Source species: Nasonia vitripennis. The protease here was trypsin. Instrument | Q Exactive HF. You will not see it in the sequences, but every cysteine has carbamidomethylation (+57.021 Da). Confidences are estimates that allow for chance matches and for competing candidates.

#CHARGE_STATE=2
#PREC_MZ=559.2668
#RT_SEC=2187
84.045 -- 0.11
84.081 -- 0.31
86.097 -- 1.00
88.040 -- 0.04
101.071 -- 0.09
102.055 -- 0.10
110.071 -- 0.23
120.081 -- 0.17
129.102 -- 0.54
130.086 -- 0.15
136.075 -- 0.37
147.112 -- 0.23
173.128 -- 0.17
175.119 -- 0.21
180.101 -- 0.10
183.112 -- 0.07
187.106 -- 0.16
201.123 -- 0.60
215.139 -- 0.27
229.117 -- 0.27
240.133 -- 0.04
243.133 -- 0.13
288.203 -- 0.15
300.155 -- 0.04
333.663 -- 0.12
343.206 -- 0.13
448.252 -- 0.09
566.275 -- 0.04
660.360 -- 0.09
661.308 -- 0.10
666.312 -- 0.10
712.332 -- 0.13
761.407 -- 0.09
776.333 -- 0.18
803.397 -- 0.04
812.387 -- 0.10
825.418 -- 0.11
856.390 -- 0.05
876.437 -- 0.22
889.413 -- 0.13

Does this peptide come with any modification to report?
Yep: oxidation on M7.

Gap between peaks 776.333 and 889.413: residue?
The interval measures 113.080 and matches leucine or isoleucine (L/I), residue mass 113.084.

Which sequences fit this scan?
DILDNGM(ox)PAR (prob. 0.98)

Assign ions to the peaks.
86.097 (imm L/I), 88.040 (a1), 175.119 (y1), 201.123 (a2), 229.117 (b2), 343.206 (y3), 661.308 (y6), 712.332 (y7-CH4SO), 776.333 (y7), 825.418 (y8-CH4SO), 889.413 (y8)

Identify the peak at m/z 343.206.
At m/z 343.206: y3, corresponding to the last 3 residues (PAR), charge 1+.

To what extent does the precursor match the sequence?
Computed m/z 559.2690, giving -3.9 ppm error.

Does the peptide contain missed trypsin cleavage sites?
No.

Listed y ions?
y1, y3, y6, y7 and y8.